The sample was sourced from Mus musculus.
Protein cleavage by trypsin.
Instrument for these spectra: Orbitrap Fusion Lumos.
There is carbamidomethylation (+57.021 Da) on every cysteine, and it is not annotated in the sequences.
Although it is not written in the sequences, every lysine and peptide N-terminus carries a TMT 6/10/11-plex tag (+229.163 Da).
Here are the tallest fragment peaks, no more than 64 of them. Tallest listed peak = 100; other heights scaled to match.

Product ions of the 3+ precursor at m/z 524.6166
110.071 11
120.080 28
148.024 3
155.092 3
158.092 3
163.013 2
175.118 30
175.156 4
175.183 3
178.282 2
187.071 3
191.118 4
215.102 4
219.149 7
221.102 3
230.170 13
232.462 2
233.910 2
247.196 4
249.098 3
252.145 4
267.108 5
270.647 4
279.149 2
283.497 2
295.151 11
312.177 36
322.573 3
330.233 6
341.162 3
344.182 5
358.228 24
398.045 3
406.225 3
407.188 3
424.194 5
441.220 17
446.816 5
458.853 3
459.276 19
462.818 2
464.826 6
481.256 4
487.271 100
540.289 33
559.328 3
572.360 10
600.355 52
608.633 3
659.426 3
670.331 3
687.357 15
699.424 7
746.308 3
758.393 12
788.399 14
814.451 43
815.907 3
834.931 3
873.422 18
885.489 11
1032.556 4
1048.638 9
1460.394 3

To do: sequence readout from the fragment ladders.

Precursor: m/z 524.6166; charge: 3+; neutral mass: 1570.828 Da.

y series, C-terminal end first, starting from the mass of water plus a proton (19.018):
y1 175.118: +156.100 = R
y2 312.177: +137.059 = H
y3 441.220: +129.043 = E
y4 540.289: +99.069 = V
y5 687.357: +147.068 = F
y6 758.393: +71.036 = A
y7 873.422: +115.029 = D
What remains between the final y ion and the whole peptide (MH+)? 698.41 = an unassigned stretch

b series, reading in from the N-terminus, initial value a proton (1.007):
b1 358.228: +357.221 = Q with the terminal +229.16
b2 487.271: +129.043 = E
b3 600.355: +113.084 = L/I
b4 699.424: +99.069 = V
b5 814.451: +115.027 = D
b6 885.489: +71.038 = A
b7 1032.556: +147.067 = F

QELVDAFVEHR, calculated mass 1570.831 Da, is the peptide that was matched. The mass differences alone cannot distinguish L from I.

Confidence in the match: near certain, 99%
Fragment assignments: 487.271 b2, 600.355 b3, 814.451 b5, 312.177 y2, 540.289 y4, 175.118 y1, 120.080 immonium F, 358.228 b1, 459.276 a2, 873.422 y7, 441.220 y3, 687.357 y5, 230.170 intact tag, 758.393 y6, 110.071 immonium H, 885.489 b6, 295.151 y2-NH3, 572.360 a3, 699.424 b4, 330.233 a1, 424.194 y3-NH3, 267.108 int EH, 344.182 y5++, 1032.556 b7, 270.647 y4++, 215.102 int VD, 158.092 y1-NH3, 249.098 int EH-H2O, 187.071 int DA, 670.331 y5-NH3